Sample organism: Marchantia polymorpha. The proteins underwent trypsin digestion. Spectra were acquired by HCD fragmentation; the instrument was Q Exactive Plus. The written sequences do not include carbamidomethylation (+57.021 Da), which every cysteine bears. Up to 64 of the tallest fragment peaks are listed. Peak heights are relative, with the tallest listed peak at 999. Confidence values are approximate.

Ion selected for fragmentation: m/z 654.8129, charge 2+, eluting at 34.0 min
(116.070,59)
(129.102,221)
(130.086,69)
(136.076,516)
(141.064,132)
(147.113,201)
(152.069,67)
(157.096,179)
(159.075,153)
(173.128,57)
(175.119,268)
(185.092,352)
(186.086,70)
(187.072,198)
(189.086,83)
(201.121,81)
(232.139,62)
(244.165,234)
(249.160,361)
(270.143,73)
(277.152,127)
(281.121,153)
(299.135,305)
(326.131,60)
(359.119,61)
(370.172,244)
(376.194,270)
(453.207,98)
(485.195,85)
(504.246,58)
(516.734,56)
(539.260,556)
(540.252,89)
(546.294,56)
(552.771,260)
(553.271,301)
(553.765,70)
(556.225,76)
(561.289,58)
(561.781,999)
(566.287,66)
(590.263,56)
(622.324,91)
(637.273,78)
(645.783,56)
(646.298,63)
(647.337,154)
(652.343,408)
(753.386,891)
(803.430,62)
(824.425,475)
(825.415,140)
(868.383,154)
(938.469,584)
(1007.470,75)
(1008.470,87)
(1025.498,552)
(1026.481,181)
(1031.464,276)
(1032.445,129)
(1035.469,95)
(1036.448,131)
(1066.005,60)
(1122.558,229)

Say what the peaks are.
y1 = 175.119, y3 = 376.194, y4 = 539.260, y5 = 652.343, y6 = 753.386, y7 = 824.425, y8 = 938.469, y9 = 1025.498, y10 = 1122.558, y10++ = 561.781, b2 = 187.072, b5 = 485.195, y9-NH3 = 1008.470, y9-H2O++ = 504.246, y10-H2O++ = 552.771, y10-NH3++ = 553.271, a2 = 159.075, precursor-NH3++ = 646.298, internal-PS-CO = 157.096, internal-PS = 185.092, internal-NA = 186.086, internal-PSN = 299.135, internal-PSNA = 370.172, immonium Y = 136.076

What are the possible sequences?
ADPSNATLYSNR (confident)

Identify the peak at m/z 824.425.
The ion y7 gives the peak at m/z 824.425; it corresponds to the last 7 residues (ATLYSNR), charge 1+.

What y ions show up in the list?
y1, y3, y4, y5, y6, y7, y8, y9 and y10.

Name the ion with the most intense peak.
The identity of the m/z 561.781 peak is y10++: the last 10 residues (PSNATLYSNR), charge 2+.